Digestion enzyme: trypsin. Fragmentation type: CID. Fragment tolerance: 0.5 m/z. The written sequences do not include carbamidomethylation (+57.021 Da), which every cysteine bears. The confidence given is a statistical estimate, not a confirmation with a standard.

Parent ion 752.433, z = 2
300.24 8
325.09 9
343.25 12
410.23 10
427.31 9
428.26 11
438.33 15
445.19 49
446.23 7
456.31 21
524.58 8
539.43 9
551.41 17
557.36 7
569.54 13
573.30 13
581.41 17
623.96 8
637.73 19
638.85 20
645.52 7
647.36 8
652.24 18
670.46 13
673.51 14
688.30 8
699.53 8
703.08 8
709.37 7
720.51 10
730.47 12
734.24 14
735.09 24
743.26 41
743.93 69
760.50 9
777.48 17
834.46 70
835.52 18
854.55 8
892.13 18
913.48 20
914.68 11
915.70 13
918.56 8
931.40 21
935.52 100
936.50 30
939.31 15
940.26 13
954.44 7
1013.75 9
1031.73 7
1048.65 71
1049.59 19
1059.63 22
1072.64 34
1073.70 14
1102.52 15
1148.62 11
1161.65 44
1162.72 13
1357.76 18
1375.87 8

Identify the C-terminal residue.
That is lysine (K).

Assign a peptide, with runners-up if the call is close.
- GTAILITGGFKPSNK - confident

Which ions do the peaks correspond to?
343.25 b4; 427.31 y4-H2O; 428.26 a5 or y4-NH3; 438.33 b5-H2O; 445.19 y4; 446.23 y4 13C; 456.31 b5; 551.41 b6-H2O; 573.30 y5; 581.41 y11++; 670.46 b7; 673.51 y13++; 709.37 b8-H2O; 720.51 y6; 743.26 precursor-H2O++; 777.48 y7; 834.46 y8; 835.52 y8 13C; 913.48 b10-H2O; 914.68 b10-H2O 13C; 918.56 y9-NH3; 931.40 b10; 935.52 y9; 936.50 y9 13C; 1048.65 y10; 1049.59 y10 13C; 1059.63 b11; 1161.65 y11; 1162.72 y11 13C; 1357.76 b14

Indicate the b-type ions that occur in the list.
b4, b5, b7, b10, b11 and b14.